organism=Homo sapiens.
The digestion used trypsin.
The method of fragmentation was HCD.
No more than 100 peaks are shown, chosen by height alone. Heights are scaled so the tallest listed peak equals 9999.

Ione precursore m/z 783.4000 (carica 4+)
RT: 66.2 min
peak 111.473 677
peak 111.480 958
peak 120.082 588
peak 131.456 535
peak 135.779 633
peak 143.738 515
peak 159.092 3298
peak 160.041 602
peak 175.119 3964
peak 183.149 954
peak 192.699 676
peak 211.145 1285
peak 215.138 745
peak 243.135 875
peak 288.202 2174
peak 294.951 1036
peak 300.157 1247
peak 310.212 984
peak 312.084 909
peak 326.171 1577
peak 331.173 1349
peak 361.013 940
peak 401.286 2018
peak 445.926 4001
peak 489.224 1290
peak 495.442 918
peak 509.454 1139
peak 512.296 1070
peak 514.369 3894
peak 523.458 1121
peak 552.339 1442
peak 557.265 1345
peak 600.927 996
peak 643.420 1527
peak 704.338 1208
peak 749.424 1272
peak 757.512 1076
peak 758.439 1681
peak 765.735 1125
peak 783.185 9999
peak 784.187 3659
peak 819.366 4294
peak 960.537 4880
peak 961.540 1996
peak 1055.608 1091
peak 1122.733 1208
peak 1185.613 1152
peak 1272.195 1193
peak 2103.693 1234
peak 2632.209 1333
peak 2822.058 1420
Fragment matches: 175.119 y(1) +R | 288.202 y(2) +I | 401.286 y(3) +L | 514.369 y(4) +I | 643.420 y(5) +E | 758.439 y(6) +D | 960.537 y(8) +TT | 331.173 b(3) +SSR | 557.265 b(5) +PE | 704.338 b(6) +F | 819.366 b(7) +D | 1055.608 y(9)-H2O | 183.149 PL-CO internal | 211.145 PL internal | 215.138 LT internal | 243.135 LE internal | 310.212 PLV internal | 326.171 DPL internal | 552.339 PLVLE internal | 120.082 F immonium | 159.092 W immonium | 961.540 y(8) isotope
Possible peptides:
1) SSRPEFDWQDPLVLEEQLTTDEILIR as its M+1 isotope 90%
Mods: none; Bonds covered: 11 of 25; Protein: Glutaryl-CoA dehydrogenase, mitochondrial (GCDH, Q92947); Observed mass: 3129.571 Da (M+1 peak)